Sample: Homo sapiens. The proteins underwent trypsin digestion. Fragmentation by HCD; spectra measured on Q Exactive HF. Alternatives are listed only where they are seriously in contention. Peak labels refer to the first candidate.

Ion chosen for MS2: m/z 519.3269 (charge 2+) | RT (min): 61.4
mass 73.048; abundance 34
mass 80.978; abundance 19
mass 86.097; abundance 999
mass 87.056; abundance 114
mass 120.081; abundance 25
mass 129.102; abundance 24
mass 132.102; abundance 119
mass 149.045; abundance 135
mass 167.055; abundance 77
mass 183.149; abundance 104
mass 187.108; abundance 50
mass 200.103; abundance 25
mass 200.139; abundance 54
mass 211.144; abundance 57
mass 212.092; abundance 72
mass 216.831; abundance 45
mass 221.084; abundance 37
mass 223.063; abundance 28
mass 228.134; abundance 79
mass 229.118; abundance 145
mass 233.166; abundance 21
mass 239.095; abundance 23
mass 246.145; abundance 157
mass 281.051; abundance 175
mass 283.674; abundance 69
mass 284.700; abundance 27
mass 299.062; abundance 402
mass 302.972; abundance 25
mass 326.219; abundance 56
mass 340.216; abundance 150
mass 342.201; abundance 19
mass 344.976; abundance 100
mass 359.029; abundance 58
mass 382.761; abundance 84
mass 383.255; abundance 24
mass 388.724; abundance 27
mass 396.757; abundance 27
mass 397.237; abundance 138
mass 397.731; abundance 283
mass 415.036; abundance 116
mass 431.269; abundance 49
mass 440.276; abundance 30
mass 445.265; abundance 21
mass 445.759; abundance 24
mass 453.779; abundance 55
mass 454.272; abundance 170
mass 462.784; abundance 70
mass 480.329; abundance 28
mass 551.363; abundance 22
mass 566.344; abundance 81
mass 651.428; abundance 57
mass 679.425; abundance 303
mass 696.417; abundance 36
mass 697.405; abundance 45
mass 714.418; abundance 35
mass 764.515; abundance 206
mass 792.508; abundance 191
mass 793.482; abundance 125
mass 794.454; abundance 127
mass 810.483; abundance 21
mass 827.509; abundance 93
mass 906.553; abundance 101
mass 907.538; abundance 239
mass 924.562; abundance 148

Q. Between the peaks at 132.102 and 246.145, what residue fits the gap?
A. The gap amounts to 114.043; the matching residue is asparagine (N) at residue mass 114.043.

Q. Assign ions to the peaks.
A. y1 132.102, y2 246.145, y6 714.418, y7 827.509, y8 924.562, y8^2 462.784, b2 211.144, b4 480.329, b5 551.363, b6 679.425, b6^2 340.216, b7 792.508, b7^2 396.757, b8 906.553, b8^2 453.779, y2-18 228.134, y2-17 229.118, y3-17 342.201, y6-17 697.405, y7-17 810.483, y8-17 907.538, y8-17^2 454.272, b8-17^2 445.265, a2 183.149, a6 651.428, a7 764.515, internal AQ 200.103, internal PLRAQ 566.344, immonium L/I 86.097, immonium N 87.056

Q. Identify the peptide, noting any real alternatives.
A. LPLRAQINL (prob. 99%)

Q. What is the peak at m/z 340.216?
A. The ion b6^2 gives the peak at m/z 340.216; it corresponds to the first 6 residues (LPLRAQ), charge 2+.

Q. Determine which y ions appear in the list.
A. y1, y2, y6, y7 and y8.

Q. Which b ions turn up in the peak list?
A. b2, b4, b5, b6, b7 and b8.

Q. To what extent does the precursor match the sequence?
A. The theoretical value, m/z 519.3269, yields a relative error of -0.1 ppm.